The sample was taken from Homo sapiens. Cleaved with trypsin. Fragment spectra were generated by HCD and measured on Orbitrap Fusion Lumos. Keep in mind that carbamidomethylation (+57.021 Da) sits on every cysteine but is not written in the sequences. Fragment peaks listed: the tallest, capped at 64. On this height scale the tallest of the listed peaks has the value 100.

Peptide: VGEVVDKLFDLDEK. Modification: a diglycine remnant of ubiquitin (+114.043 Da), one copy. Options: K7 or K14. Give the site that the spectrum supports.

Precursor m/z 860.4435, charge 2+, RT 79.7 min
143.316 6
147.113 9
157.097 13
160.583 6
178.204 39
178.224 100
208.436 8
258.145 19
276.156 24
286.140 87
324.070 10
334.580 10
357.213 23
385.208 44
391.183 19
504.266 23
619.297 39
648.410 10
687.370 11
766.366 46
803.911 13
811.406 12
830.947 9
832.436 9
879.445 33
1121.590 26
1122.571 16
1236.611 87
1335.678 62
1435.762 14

K7 is the modified position, so the peptide reads VGEVVDK[GG]LFDLDEK. K7, not K14, is consistent with y5 at 619.297, y6 at 766.366 and y7 at 879.445.

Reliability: 99%
Peak labels:
147.113,y1
276.156,y2
391.183,y3
504.266,y4
619.297,y5
766.366,y6
879.445,y7
1121.590,y8
1236.611,y9
1335.678,y10
157.097,b2
286.140,b3
385.208,b4
258.145,a3
357.213,a4